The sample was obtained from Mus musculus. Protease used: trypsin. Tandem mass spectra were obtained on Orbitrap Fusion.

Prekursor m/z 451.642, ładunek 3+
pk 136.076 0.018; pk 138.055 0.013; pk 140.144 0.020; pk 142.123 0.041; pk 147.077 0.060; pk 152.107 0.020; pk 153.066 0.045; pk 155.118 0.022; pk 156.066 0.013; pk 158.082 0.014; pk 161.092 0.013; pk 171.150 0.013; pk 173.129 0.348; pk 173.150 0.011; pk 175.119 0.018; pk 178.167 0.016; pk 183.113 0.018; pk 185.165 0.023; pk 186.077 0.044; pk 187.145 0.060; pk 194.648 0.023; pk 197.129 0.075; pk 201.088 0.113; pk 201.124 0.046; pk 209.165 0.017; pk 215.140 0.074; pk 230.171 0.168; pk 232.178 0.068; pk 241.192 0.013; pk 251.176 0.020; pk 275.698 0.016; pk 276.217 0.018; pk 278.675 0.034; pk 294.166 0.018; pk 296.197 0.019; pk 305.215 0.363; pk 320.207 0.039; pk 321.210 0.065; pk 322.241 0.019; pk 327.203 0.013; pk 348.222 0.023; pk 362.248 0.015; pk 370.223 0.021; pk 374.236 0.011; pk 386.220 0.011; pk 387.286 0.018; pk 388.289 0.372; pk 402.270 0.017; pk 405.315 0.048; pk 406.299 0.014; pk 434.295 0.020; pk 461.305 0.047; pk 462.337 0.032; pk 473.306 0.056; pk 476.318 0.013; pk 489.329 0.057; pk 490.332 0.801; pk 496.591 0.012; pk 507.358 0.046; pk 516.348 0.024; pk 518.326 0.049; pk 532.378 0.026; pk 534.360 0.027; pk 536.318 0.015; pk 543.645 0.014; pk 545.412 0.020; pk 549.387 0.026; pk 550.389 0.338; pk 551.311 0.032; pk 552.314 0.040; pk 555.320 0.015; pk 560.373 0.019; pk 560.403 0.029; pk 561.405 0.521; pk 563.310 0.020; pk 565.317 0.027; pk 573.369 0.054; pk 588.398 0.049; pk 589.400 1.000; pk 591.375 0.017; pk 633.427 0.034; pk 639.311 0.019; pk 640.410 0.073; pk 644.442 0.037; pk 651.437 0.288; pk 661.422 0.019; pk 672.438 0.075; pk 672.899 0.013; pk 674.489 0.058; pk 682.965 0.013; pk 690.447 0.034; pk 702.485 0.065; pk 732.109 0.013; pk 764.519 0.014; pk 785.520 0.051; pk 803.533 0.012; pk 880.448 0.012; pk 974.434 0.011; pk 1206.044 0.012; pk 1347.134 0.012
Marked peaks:
internal-TV-CO: 173.129
internal-TV-H2O: 183.113
internal-IT-CO: 187.145
internal-IT-H2O: 197.129
internal-TV: 201.124
internal-IT: 215.140
y2^2: 275.698
whole tag: 305.215
b5^2: 402.270
a1: 405.315
y1-NH3: 434.295
a2: 462.337
b2-NH3: 473.306
b2: 490.332
y2-H2O: 532.378
y2: 550.389
a3: 561.405
b3: 589.400
y3-H2O: 633.427
y3: 651.437
a4: 674.489
b4: 702.485
y4: 764.519
b5-H2O: 785.520
b5: 803.533
Candidates, best first:
  K[TMTpro]GVITVK[TMTpro] (35%)
Neutral mass: 1351.904 Da